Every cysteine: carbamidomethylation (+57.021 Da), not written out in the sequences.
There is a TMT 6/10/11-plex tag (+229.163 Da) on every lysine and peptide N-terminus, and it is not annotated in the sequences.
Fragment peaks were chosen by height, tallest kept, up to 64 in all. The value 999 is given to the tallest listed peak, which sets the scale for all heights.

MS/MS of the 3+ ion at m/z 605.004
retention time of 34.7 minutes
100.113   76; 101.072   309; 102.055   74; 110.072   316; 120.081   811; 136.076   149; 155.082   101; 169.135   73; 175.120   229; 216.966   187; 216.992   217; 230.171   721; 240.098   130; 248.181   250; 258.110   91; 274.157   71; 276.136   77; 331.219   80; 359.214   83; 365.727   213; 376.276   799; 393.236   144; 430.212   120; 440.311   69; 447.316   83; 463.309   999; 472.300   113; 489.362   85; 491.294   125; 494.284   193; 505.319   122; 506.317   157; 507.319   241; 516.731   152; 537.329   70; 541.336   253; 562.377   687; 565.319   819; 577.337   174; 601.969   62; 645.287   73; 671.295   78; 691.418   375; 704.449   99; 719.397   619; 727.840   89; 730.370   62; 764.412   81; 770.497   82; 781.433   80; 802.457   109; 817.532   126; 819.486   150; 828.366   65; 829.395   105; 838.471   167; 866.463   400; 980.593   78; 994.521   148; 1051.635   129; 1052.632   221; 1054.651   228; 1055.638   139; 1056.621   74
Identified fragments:
376.276 y(1) +K
463.309 y(2) +S
562.377 y(3) +V
691.418 y(4) +E
819.486 y(5) +Q
331.219 b(1) +T
494.284 b(2) +Y
565.319 b(3) +A
719.397 b(5) +PG
866.463 b(6) +F
994.521 b(7) +Q
802.457 y(5)-NH3
537.329 a(3)
838.471 a(6)
155.082 int(PG)
240.098 int(QE-H2O)
258.110 int(QE)
276.136 int(FQ)
430.212 int(PGFQ)
101.072 imm(Q)
102.055 imm(E)
120.081 imm(F)
136.076 imm(Y)
230.171 cleaved tag
Suggested sequence: TYAPGFQQEVSK
Estimated confidence: 99%
Other possibilities: none close
Mods: only the fixed ones; Formula: C77[13C]8H131N17[15N]2O24; Explained intensity: 61%; Cleavages seen: 10 of 11; Measured neutral mass: 1811.990 Da

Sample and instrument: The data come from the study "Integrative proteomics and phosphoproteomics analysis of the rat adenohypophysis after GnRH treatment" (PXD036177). The sample originates from Rattus norvegicus. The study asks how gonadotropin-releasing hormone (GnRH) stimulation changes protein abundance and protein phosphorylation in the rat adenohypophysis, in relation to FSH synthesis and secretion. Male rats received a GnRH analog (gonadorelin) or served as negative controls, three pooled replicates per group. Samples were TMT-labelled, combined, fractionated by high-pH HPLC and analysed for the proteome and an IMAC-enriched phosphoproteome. Digestion of the proteins employed trypsin. MS instrument: Q Exactive HF | fragmentation: HCD.